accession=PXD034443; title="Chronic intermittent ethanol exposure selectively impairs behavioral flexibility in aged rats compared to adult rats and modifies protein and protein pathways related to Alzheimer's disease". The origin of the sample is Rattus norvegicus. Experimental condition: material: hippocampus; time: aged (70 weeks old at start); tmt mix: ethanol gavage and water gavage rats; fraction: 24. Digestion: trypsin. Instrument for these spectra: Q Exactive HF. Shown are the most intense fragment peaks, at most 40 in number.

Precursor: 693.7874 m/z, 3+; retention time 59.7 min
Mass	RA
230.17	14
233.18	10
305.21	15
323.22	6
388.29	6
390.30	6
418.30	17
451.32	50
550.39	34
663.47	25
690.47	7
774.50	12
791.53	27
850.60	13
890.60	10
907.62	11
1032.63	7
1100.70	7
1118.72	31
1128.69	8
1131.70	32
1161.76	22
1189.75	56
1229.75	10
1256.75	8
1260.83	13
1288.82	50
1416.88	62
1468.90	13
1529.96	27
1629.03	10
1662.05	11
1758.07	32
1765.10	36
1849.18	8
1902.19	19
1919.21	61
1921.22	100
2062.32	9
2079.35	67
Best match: (+304.21)-IK(+304.21)GPNAVQLVK(+304.21), probability 99%
Monoisotopic mass: 2078.3397 Da
Mass error: +0.3 ppm
Matched intensity: 60%
Backbone bonds with an ion: 9 of 10
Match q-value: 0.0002
Peak assignments:
  2079.35 precursor
  1416.88 b8
  1189.75 b6
  451.32 y1
  1288.82 b7
  550.39 y2
  1118.72 b5
  1529.96 b9
  791.53 y4
  663.47 y3
  1161.76 a6
  418.30 b1
  305.21 intact tag
  1260.83 a7
  850.60 b2
  774.50 y4-NH3
  1662.05 y10
  907.62 b3
  1629.03 b10
  890.60 y5
  1229.75 y9
  390.30 a1